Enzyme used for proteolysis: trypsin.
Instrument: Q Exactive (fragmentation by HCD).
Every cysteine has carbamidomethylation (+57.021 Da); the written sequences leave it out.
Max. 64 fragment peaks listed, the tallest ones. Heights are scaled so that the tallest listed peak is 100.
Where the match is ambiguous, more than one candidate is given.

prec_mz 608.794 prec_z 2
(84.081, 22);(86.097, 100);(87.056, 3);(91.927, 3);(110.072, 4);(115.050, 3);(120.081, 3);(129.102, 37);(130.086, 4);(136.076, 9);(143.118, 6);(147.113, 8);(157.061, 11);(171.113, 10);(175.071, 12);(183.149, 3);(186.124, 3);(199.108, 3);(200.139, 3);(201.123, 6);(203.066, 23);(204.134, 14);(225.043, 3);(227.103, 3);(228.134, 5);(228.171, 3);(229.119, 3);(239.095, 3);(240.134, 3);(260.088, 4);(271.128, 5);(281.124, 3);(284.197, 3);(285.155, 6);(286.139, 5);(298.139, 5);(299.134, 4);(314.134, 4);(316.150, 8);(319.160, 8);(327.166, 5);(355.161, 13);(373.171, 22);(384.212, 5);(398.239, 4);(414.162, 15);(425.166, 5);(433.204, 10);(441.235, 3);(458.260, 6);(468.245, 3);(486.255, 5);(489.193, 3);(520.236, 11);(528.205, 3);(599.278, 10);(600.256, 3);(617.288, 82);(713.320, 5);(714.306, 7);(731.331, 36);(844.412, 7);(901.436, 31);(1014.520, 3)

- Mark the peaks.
  m/z 86.097: immonium L/I
m/z 617.288: y_6
m/z 129.102: y_1-H2O
m/z 731.331: y_7
m/z 901.436: y_9
m/z 203.066: b_2
m/z 373.171: b_4
m/z 84.081: immonium K-NH3
m/z 414.162: int. PSND
m/z 204.134: y_2
m/z 355.161: b_4-H2O
m/z 175.071: a_2
m/z 520.236: y_5
m/z 171.113: int. LG
m/z 433.204: y_4
m/z 599.278: y_6-H2O
m/z 316.150: b_3
m/z 147.113: y_1
m/z 319.160: y_3
m/z 714.306: y_7-NH3
m/z 844.412: y_8
m/z 143.118: int. LG-CO
m/z 458.260: a_5
m/z 201.123: int. DL-CO
m/z 285.155: int. GLN
m/z 486.255: b_5
m/z 228.134: int. LN
m/z 286.139: int. DLG
m/z 713.320: y_7-H2O
m/z 298.139: b_3-H2O
m/z 130.086: y_1-NH3
m/z 299.134: int. NPS
m/z 398.239: int. LGLN
m/z 1014.520: y_10
m/z 600.256: y_6-NH3
m/z 281.124: int. NPS-H2O
m/z 229.119: int. DL
m/z 284.197: int. LGL
m/z 468.245: b_5-H2O
m/z 200.139: int. LN-CO
m/z 87.056: immonium N
m/z 186.124: y_2-H2O

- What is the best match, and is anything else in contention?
  SDLGLNPSNDGK (99%)

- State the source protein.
  Ribosome-recycling factor (frr, A0A1H2YE40, Tepidimicrobium xylanilyticum), residues 85 to 96.

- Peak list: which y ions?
  y1, y2, y3, y4, y5, y6, y7, y8, y9 and y10.

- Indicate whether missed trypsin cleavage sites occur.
  No missed cleavages.